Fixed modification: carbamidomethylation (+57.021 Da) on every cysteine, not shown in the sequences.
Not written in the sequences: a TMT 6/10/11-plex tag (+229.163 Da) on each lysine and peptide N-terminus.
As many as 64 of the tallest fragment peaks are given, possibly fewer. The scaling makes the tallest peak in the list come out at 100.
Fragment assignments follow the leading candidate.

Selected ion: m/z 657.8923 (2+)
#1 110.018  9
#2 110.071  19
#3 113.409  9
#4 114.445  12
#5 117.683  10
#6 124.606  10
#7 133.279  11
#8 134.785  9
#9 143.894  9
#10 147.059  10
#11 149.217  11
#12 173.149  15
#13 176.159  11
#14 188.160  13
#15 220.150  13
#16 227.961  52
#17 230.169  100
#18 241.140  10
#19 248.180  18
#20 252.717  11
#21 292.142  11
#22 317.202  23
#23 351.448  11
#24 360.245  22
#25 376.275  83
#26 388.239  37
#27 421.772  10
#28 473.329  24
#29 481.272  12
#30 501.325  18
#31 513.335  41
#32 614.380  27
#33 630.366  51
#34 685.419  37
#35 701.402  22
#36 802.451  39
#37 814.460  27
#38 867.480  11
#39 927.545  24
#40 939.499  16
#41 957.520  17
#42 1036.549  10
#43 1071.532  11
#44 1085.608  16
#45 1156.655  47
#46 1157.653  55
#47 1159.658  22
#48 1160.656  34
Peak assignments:
y1 +K	376.275
y2 +H	513.335
y3 +T	614.380
y4 +A	685.419
y5 +E	814.460
y6 +L	927.545
b1 +S	317.202
b2 +A	388.239
b3 +L	501.325
b4 +E	630.366
b5 +A	701.402
b6 +T	802.451
a2	360.245
a3	473.329
immonium H	110.071
whole tag	230.169
Proposed peptides:
1. SALEATHK, 0.99
Calculated mass: 1313.7709 Da; Mass error: -0.6 ppm; Intensity explained: 53%; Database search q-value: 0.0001; Protein's organism: Drosophila melanogaster; Order taken from the database: none

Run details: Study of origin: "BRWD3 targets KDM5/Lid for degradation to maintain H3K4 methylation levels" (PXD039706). Species: Drosophila melanogaster. Sample details: material: embryos; time: 18-24 h after egg laying; extract: anti-HA immunoprecipitation; mixed conditions: BRWD3-HA IP and Oregon-R control IP, 3 replicates each. Digestion enzyme: trypsin. Fragmentation by HCD; spectra measured on Orbitrap Fusion.